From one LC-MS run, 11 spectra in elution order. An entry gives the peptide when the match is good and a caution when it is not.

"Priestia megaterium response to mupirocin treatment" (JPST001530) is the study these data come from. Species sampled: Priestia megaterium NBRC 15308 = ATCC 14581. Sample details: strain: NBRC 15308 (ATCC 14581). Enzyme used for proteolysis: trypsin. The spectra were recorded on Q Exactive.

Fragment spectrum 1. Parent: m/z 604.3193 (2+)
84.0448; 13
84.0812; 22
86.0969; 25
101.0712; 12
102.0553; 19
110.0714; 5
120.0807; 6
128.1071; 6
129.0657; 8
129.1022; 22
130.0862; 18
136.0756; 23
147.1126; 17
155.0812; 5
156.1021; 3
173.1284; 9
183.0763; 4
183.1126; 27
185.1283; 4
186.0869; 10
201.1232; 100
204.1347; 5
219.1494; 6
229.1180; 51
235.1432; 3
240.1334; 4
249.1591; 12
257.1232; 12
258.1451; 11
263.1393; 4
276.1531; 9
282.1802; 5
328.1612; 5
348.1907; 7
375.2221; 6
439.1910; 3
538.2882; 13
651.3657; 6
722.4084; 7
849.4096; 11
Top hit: VEAGQAIYVEK selected as M+1 - probable
Modifications: none
Calculated monoisotopic mass: 1205.6292 Da
Explained intensity: 79%
Observed mass: 1206.624 Da (M+1 peak)
Residues whose order the peaks leave open: V1-E2, A3-Q5
Ion assignments:
  147.1126 y1
  276.1531 y2
  375.2221 y3
  538.2882 y4
  651.3657 y5
  722.4084 y6
  229.1180 b2
  129.1022 y1-H2O
  130.0862 y1-NH3
  258.1451 y2-H2O
  201.1232 a2
  129.0657 internal-AG
  185.1283 internal-AI
  186.0869 internal-GQ
  235.1432 internal-YV-CO
  257.1232 internal-AGQ
  263.1393 internal-YV
  328.1612 internal-AGQA
  348.1907 internal-AIY
  84.0448 immonium E-H2O
  84.0812 immonium K-NH3
  86.0969 immonium L/I
  101.0712 immonium Q
  102.0553 immonium E
  136.0756 immonium Y

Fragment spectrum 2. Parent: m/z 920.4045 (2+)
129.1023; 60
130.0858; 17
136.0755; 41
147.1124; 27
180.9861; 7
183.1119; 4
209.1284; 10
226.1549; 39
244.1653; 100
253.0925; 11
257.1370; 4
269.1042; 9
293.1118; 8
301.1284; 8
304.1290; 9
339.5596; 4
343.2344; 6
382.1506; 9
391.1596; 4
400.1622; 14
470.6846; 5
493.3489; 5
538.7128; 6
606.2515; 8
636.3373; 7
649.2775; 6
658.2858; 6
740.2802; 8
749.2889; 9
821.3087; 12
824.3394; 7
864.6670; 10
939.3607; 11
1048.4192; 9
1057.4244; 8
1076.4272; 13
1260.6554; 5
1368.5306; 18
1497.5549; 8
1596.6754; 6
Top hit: GTYSMHFDHYEEVPK - confident
Modifications: none
Calculated monoisotopic mass: 1838.7934 Da
Precursor mass error: +0.6 ppm
Explained intensity: 78%
Observed mass: 1838.794 Da
Residues whose order the peaks leave open: G1-F7, Y10-E11
Ion assignments:
  147.1124 y1
  244.1653 y2
  343.2344 y3
  824.3394 b7
  939.3607 b8
  1076.4272 b9
  538.7128 b9^2+
  1368.5306 b11
  1497.5549 b12
  749.2889 b12^2+
  129.1023 y1-H2O
  130.0858 y1-NH3
  226.1549 y2-H2O
  304.1290 b3-H2O
  391.1596 b4-H2O
  740.2802 b12-H2O^2+
  253.0925 internal-DH
  269.1042 internal-MH
  293.1118 internal-YE
  301.1284 internal-HY
  400.1622 internal-HFD
  136.0755 immonium Y

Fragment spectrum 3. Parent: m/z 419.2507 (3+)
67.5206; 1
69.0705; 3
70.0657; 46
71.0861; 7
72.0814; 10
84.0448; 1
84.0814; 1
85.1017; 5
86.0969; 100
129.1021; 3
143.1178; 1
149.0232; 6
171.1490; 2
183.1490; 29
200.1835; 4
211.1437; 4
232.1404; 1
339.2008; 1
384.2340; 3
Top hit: IQKEVEALIGR - possible
Observed mass: 1254.730 Da
Ion assignments:
  232.1404 y2
  72.0814 immonium V
  84.0448 immonium E-H2O
  84.0814 immonium K-NH3
  86.0969 immonium L/I

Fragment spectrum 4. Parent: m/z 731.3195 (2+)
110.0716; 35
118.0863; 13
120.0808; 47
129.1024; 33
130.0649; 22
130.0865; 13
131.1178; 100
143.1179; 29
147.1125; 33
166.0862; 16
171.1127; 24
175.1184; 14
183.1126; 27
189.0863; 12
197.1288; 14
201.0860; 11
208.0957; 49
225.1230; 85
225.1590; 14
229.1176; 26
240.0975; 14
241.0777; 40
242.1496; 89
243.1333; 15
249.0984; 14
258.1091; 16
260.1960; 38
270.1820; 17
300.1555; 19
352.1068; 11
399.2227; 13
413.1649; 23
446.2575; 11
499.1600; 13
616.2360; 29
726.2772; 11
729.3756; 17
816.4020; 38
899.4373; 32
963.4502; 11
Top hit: LQEAFEQHCEEV - probable
Modifications: none
Calculated monoisotopic mass: 1460.6242 Da
Precursor mass error: +0.2 ppm
Explained intensity: 32%
Observed mass: 1460.624 Da
Residues whose order the peaks leave open: L1-Q2, E3-Q7, H8-E11
Ion assignments:
  118.0863 y1
  616.2360 y5
  242.1496 b2
  229.1176 y2-H2O
  726.2772 y6-H2O
  225.1230 b2-NH3
  499.1600 internal-HCEE
  110.0716 immonium H
  120.0808 immonium F

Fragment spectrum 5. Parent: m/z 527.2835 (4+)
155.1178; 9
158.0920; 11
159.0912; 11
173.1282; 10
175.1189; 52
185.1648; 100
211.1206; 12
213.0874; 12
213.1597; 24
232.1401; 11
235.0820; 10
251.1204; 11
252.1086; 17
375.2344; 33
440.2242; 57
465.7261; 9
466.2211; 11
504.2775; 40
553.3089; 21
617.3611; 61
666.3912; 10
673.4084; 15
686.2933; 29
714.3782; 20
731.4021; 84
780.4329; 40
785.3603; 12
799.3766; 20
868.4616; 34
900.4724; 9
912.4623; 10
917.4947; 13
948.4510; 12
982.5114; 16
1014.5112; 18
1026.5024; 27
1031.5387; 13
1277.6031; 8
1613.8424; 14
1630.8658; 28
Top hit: IVMDARPDILNHNIETVR - probable
Modifications: none
Calculated monoisotopic mass: 2105.1052 Da
Precursor mass error: -0.1 ppm
Explained intensity: 62%
Observed mass: 2105.105 Da
Residues whose order the peaks leave open: I1-V2, M3-L10, T16-V17
Ion assignments:
  175.1189 y1
  375.2344 y3
  504.2775 y4
  617.3611 y5
  731.4021 y6
  868.4616 y7
  982.5114 y8
  213.1597 b2
  158.0920 y1-NH3
  714.3782 y6-NH3
  1630.8658 y14-NH3
  185.1648 a2
  213.0874 internal-PD
  252.1086 internal-NH
  440.2242 internal-DARP

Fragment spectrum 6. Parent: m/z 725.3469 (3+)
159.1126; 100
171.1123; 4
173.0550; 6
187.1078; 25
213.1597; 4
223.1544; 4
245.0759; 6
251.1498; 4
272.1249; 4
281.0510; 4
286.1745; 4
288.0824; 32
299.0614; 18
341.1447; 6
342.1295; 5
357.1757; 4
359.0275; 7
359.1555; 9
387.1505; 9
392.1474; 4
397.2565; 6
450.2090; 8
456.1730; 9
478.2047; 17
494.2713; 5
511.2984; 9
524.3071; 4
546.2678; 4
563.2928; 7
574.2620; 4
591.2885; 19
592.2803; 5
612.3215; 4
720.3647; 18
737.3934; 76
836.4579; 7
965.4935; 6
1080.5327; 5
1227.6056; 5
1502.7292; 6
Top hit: SVDGDVVSSTFDEVPENHIK - confident
Modifications: none
Calculated monoisotopic mass: 2173.0175 Da
Precursor mass error: +0.6 ppm
Explained intensity: 83%
Observed mass: 2173.019 Da
Residues whose order the peaks leave open: S1-V2, D3-G4, D5-V7, S8-T10, P15-E16, H18-K20
Ion assignments:
  397.2565 y3
  511.2984 y4
  737.3934 y6
  836.4579 y7
  965.4935 y8
  1080.5327 y9
  1227.6056 y10
  1502.7292 y13
  187.1078 b2
  359.1555 b4
  494.2713 y4-NH3
  720.3647 y6-NH3
  341.1447 b4-H2O
  456.1730 b5-H2O
  159.1126 a2
  173.0550 internal-DG
  223.1544 internal-HI-CO
  245.0759 internal-DE
  251.1498 internal-HI
  272.1249 internal-VDG
  286.1745 internal-VVS
  288.0824 internal-DGD
  387.1505 internal-VDGD
  392.1474 internal-FDE
  478.2047 internal-PENH
  591.2885 internal-PENHI

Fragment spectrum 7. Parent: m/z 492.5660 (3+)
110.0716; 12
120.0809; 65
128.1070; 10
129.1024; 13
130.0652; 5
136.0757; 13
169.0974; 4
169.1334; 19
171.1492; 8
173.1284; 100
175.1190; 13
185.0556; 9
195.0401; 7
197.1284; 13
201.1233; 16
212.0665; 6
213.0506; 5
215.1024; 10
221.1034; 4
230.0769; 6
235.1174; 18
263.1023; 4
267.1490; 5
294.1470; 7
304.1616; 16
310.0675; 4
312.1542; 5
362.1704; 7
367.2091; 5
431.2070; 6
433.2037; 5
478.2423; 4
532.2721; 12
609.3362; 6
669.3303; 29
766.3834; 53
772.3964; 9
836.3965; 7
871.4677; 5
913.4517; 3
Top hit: DNDPVVYLEHM(ox)K - probable
Modifications: oxidation on M11
Calculated monoisotopic mass: 1474.6762 Da
Precursor mass error: -0.0 ppm
Explained intensity: 18%
Observed mass: 1474.676 Da
Residues whose order the peaks leave open: D1-N2, D3-V6, Y7-E9, M11-K12
Ion assignments:
  294.1470 y2
  431.2070 y3
  836.3965 y6
  230.0769 b2
  129.1024 y1-H2O
  367.2091 y3-CH4SO
  609.3362 y5-CH4SO
  772.3964 y6-CH4SO
  871.4677 y7-CH4SO
  212.0665 b2-H2O
  213.0506 b2-NH3
  110.0716 immonium H
  136.0757 immonium Y
Looks chimeric with: TVVDFFPHVEER (3+), giving y1 175.1190, b2 201.1233, y2 304.1616, y3 433.2037, y4 532.2721, y5 669.3303, y6 766.3834, y7 913.4517

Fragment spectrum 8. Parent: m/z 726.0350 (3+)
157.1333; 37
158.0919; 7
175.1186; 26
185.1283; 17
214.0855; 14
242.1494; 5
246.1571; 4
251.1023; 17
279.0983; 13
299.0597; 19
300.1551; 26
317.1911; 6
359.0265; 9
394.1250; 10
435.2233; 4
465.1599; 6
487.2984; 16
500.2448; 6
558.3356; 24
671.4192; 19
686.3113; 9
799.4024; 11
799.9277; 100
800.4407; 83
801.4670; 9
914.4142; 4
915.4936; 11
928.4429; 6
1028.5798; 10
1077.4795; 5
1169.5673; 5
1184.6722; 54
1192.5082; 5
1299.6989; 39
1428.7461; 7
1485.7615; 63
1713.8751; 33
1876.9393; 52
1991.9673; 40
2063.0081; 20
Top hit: LADYDIGEDRLDEIAGIAAR - confident
Modifications: none
Calculated monoisotopic mass: 2175.0808 Da
Precursor mass error: +1.1 ppm
Explained intensity: 79%
Observed mass: 2175.083 Da
Residues whose order the peaks leave open: D12-E13, G16-I17
Ion assignments:
  175.1186 y1
  246.1571 y2
  317.1911 y3
  487.2984 y5
  558.3356 y6
  671.4192 y7
  915.4936 y9
  1028.5798 y10
  1184.6722 y11
  1299.6989 y12
  1428.7461 y13
  1485.7615 y14
  799.9277 y15^2+
  1713.8751 y16
  1876.9393 y17
  1991.9673 y18
  2063.0081 y19
  185.1283 b2
  300.1551 b3
  158.0919 y1-NH3
  157.1333 a2
  242.1494 internal-IAG
  251.1023 internal-DY-CO
  279.0983 internal-DY
  394.1250 internal-DYD
  465.1599 internal-ADYD
  500.2448 internal-DRLD

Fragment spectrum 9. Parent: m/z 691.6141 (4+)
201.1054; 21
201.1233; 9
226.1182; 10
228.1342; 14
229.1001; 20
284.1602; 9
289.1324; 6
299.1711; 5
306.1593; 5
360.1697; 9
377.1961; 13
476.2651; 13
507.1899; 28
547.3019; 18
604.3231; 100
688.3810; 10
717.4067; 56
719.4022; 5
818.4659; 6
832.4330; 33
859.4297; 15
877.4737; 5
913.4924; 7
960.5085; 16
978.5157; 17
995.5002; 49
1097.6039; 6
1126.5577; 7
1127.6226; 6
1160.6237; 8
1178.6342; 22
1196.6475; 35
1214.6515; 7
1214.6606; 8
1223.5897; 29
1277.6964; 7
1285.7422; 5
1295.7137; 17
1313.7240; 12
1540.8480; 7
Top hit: LSTMVRPQLTSVVQPMYDIGAVAMR - confident
Modifications: none
Calculated monoisotopic mass: 2762.4281 Da
Precursor mass error: -0.3 ppm
Explained intensity: 81%
Observed mass: 2762.427 Da
Residues whose order the peaks leave open: L1-S2, T3-R6, P7-Q8, L9-T10, V13-Q14, P15-M16, M24-R25
Ion assignments:
  306.1593 y2
  377.1961 y3
  476.2651 y4
  547.3019 y5
  604.3231 y6
  717.4067 y7
  832.4330 y8
  995.5002 y9
  1223.5897 y11
  201.1233 b2
  688.3810 b6
  913.4924 b8
  1127.6226 b10
  1214.6606 b11
  1313.7240 b12
  1540.8480 b14
  289.1324 y2-NH3
  360.1697 y3-NH3
  284.1602 b3-H2O
  1196.6475 b11-H2O
  1295.7137 b12-H2O
  201.1054 internal-PM-CO
  226.1182 internal-PQ
  228.1342 internal-VQ
  229.1001 internal-PM
  299.1711 internal-GAVA
  507.1899 internal-PMYD

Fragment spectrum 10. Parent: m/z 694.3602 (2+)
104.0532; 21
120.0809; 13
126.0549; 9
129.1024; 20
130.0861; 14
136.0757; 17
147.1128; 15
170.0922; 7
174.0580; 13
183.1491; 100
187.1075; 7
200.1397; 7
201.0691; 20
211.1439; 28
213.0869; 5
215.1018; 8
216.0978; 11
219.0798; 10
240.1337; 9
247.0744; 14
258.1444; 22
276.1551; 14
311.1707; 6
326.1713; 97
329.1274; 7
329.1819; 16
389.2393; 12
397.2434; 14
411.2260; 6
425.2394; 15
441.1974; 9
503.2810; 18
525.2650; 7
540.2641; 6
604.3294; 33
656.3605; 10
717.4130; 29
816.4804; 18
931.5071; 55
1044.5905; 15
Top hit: MDPLDVLTNIEK - confident
Modifications: none
Calculated monoisotopic mass: 1386.7065 Da
Precursor mass error: -0.4 ppm
Explained intensity: 60%
Observed mass: 1386.706 Da
Residues whose order the peaks leave open: M1-D2
Ion assignments:
  147.1128 y1
  276.1551 y2
  389.2393 y3
  503.2810 y4
  604.3294 y5
  717.4130 y6
  816.4804 y7
  931.5071 y8
  1044.5905 y9
  247.0744 b2
  129.1024 y1-H2O
  130.0861 y1-NH3
  258.1444 y2-H2O
  219.0798 a2
  311.1707 internal-LTN-H2O
  326.1713 internal-DPL
  329.1819 internal-LTN
  425.2394 internal-PLDV
  441.1974 internal-DPLD
  104.0532 immonium M

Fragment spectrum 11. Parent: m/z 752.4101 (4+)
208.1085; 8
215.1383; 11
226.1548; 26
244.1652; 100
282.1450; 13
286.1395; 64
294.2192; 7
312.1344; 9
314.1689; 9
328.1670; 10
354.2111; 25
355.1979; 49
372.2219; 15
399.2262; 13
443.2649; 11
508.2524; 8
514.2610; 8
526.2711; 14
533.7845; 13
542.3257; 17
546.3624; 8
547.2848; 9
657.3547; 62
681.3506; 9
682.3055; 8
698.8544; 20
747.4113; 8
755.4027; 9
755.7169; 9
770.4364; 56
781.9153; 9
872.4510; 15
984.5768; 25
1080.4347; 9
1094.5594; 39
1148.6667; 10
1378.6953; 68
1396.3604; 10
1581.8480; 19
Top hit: QGLELREDGILGDLAPTMLTLLDVAQPK - probable
Modifications: none
Calculated monoisotopic mass: 3005.6107 Da
Precursor mass error: +0.2 ppm
Explained intensity: 76%
Observed mass: 3005.611 Da
Residues whose order the peaks leave open: Q1-D13, A15-L19, T20-L21, P27-K28
Ion assignments:
  244.1652 y2
  372.2219 y3
  443.2649 y4
  542.3257 y5
  657.3547 y6
  770.4364 y7
  984.5768 y9
  698.8544 b13^2+
  755.4027 b14^2+
  226.1548 y2-H2O
  354.2111 y3-H2O
  355.1979 y3-NH3
  282.1450 b3-NH3
  1094.5594 b10-NH3
  547.2848 b10-H2O^2+
  1378.6953 b13-H2O
  781.9153 b15-H2O^2+
  215.1383 internal-LT
  286.1395 internal-DGI
  514.2610 internal-LRED